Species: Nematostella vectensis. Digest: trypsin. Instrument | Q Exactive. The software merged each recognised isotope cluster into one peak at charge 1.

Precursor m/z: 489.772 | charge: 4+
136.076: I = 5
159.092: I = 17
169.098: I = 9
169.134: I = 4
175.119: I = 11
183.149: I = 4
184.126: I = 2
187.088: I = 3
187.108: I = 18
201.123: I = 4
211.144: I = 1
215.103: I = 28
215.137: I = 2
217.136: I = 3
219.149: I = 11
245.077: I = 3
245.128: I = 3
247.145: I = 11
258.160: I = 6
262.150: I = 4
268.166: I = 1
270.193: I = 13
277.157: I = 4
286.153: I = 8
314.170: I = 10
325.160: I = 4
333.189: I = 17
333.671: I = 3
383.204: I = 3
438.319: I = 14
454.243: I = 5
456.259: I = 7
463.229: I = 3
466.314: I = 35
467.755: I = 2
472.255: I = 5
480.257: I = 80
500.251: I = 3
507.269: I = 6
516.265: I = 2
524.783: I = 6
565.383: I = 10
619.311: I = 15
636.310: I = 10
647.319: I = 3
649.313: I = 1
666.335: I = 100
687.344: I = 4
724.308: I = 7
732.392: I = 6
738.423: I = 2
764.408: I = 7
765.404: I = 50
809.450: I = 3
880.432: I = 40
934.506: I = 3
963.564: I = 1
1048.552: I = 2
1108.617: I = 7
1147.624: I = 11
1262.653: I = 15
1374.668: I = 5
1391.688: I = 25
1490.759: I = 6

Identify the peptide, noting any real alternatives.
RLPVVEDVNGIKEAFNR
Posterior probability: 99%

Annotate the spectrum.
175.119 → y1+
507.269 → y4+
636.310 → y5+
764.408 → y6+
934.506 → y8+
467.755 → y8++
1048.552 → y9+
524.783 → y9++
1147.624 → y10+
383.204 → y10+++
1262.653 → y11+
1391.688 → y12+
1490.759 → y13+
270.193 → b2+
184.126 → b3++
466.314 → b4+
565.383 → b5+
809.450 → b7+
516.265 → y9-NH3++
1374.668 → y12-NH3+
687.344 → y12-H2O++
438.319 → a4+